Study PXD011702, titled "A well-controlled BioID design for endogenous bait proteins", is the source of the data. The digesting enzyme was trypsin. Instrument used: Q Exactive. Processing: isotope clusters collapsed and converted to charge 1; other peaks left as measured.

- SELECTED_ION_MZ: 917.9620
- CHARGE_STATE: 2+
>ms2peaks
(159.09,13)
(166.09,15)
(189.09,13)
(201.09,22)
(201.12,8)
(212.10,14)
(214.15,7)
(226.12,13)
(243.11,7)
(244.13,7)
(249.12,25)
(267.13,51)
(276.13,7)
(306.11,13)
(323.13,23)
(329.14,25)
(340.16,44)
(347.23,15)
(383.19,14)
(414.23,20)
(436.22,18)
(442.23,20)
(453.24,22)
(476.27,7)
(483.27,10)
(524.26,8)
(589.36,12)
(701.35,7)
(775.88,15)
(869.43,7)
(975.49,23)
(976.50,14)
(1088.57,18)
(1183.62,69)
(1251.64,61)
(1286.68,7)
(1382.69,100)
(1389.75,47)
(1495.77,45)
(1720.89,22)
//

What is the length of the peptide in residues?
The peptide is 15 residues long.

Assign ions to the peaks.
y3 = 347.23 | y4 = 476.27 | y5 = 589.36 | y8 = 975.49 | y9 = 1088.57 | y10 = 1251.64 | y11 = 1382.69 | y12 = 1495.77 | y14 = 1720.89 | b2 = 212.10 | b3 = 340.16 | b4 = 453.24 | b3-NH3 = 323.13 | b4-NH3 = 436.22 | internal SL = 201.12 | internal PQ = 226.12

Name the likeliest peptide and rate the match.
{"NPQIMYLEQELESLK": "99%"}

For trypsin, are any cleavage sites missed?
Missed sites: 0.